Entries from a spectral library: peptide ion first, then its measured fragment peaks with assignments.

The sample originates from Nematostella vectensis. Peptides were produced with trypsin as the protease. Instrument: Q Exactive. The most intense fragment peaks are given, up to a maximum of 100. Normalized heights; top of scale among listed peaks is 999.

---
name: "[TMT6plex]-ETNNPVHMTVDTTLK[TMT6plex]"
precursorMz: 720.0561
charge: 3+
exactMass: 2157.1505
mz: [110.0710, 688.3431, 884.4633, 1021.5222, 376.2740, 230.1691, 1006.5936, 691.4520, 806.4778, 1438.8093, 785.3954, 856.4680, 269.1054, 1137.6326, 489.3584, 1235.5996, 905.5449, 574.3005, 1274.6901, 590.4041, 193.1075, 140.0465, 830.4676, 175.1181, 359.2106, 1152.5602, 993.5266, 660.3478, 133.0425, 1253.6101, 176.1588, 169.1327, 1281.6768, 944.5085, 420.2251, 988.5828, 865.3500, 1467.7056, 687.3387, 460.2585, 241.1111, 714.6699, 667.8400, 352.1423, 1078.4562, 1121.6102, 628.8439, 489.2713, 336.1615, 883.4612, 370.1520, 310.1385, 584.2499, 168.0650, 343.2540, 674.3823, 334.1329, 307.1046, 188.1589, 331.2168, 698.3909, 136.0751, 212.0657, 608.2654, 248.1804, 1119.6285, 839.4475, 523.3440, 964.4210, 166.0603, 519.2435, 992.5151, 355.1939, 545.3406, 333.1875, 837.3611, 939.4225, 102.0549, 2001.0248, 788.4700, 962.5718, 817.3998, 1081.5758, 158.1356, 867.4427, 327.1574, 562.7883, 502.7546, 687.8636, 138.0655, 197.1276, 705.3235, 653.8413, 685.2896, 266.0778, 927.4897, 613.3132, 690.4540, 981.4487, 138.0542]
height: [999, 816, 488, 318, 264, 239, 233, 213, 209, 208, 197, 176, 161, 135, 116, 112, 108, 107, 98, 93, 83, 79, 71, 64, 61, 61, 59, 54, 53, 51, 48, 47, 44, 44, 39, 39, 38, 35, 35, 34, 32, 32, 31, 31, 30, 28, 27, 27, 26, 26, 25, 24, 23, 23, 23, 22, 22, 21, 21, 20, 20, 20, 20, 20, 19, 19, 19, 18, 18, 18, 17, 17, 17, 17, 17, 17, 17, 16, 16, 16, 16, 16, 16, 15, 15, 15, 15, 15, 15, 15, 15, 14, 14, 14, 14, 14, 14, 13, 13, 13]
label: ["immonium H", "b4", "b6", "b7", "y1", "intact tag", "y7", "y4", "y5", null, "b5", "a6", "internal HM", "y8", "y2", "b9-H2O", "y6", "b3", "y9", "y3", null, null, null, null, "b1", "b8", "a7", "a4", null, "b9", null, "internal PV-CO", null, null, null, "y7-H2O", null, "b11", null, "b2", "internal HM-CO", null, "b10-H2O²⁺", "internal HMT-H2O", null, null, "y9-H2O²⁺", null, null, null, "internal HMT", null, null, null, null, null, null, null, null, "a1", null, null, null, null, null, "y8-H2O", null, null, null, null, null, null, null, null, null, null, null, "immonium E", null, "y5-H2O", null, null, null, null, "b6-NH3", null, null, "b7-NH3²⁺", null, null, "internal PV", null, null, null, null, null, null, null, null, null]
How sure: 0.99